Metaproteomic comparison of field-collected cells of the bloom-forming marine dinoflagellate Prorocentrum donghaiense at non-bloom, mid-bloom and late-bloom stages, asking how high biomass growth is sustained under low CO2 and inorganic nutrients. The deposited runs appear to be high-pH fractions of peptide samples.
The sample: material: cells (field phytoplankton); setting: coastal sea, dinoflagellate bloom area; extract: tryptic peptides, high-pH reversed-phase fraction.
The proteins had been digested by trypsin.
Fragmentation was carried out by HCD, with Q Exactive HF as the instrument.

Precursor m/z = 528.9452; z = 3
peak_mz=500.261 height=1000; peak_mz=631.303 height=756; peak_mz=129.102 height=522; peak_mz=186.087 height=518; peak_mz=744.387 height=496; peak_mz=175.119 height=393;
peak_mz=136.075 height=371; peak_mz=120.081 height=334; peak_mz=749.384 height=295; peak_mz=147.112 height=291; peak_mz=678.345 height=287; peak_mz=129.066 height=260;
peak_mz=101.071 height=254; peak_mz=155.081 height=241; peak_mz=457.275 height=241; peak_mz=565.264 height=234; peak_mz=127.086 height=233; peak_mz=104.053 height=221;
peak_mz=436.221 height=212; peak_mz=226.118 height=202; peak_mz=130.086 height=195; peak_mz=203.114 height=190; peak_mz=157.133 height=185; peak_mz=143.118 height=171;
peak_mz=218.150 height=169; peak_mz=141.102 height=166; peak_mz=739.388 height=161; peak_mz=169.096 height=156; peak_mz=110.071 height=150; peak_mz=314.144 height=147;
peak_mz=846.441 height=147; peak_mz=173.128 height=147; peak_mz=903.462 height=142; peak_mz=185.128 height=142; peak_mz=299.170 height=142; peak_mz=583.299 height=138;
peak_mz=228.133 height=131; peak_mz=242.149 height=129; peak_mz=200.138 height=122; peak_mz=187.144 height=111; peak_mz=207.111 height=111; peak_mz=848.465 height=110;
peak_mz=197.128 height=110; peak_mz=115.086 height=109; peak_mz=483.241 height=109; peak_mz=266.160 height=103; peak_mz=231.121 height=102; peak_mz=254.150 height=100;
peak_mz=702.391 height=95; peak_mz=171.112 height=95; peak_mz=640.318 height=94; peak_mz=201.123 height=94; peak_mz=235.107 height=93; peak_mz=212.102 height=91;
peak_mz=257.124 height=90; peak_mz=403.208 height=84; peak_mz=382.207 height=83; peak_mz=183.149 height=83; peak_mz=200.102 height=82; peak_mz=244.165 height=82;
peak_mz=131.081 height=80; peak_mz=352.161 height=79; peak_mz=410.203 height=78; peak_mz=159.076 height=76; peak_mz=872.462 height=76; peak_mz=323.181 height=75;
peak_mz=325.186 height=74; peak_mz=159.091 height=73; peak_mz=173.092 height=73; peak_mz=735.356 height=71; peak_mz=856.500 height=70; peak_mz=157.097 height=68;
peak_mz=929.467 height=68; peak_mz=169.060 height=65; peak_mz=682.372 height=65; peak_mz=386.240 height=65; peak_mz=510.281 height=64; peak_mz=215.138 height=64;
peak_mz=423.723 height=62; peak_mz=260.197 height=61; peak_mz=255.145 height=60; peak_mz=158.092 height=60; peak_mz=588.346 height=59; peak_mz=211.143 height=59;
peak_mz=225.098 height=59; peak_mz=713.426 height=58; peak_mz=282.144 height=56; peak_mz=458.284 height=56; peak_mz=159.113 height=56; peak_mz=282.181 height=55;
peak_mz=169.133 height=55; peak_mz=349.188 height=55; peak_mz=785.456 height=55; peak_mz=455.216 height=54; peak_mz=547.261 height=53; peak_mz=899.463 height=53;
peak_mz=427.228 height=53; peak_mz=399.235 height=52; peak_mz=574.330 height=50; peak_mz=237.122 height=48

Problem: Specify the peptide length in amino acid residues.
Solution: Length: 15 residues.

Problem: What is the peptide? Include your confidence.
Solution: KHSVMVGPALESMAK
Match probability: 99%

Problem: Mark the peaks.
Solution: y1-H2O at 129.102, y7 at 749.384, y1 at 147.112, y6 at 678.345, y5 at 565.264, imm M at 104.053, y4 at 436.221, internal-GPA at 226.118, y1-NH3 at 130.086, y2 at 218.150, b7 at 739.388, imm H at 110.071, y8 at 846.441, y9 at 903.462, b5 at 583.299, y2-H2O at 200.138, b2 at 266.160, internal-VGP at 254.150, y2-NH3 at 201.123, internal-VGPA at 325.186, b6 at 682.372, y8^2 at 423.723, internal-PAL at 282.181, y3 at 349.188, y5-H2O at 547.261

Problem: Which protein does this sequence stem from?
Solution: Caffeoyl-CoA O-methyltransferase (PCOR1329_LOCUS10927, A0ABN9QDI3, Prorocentrum cordatum), residues 223 to 237; number of other genes with the same peptide: 1.

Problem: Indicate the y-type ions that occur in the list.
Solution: y1, y2, y3, y4, y5, y6, y7, y8 and y9.

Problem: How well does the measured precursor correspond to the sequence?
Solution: -1.6 ppm, based on a calculated m/z of 528.9461.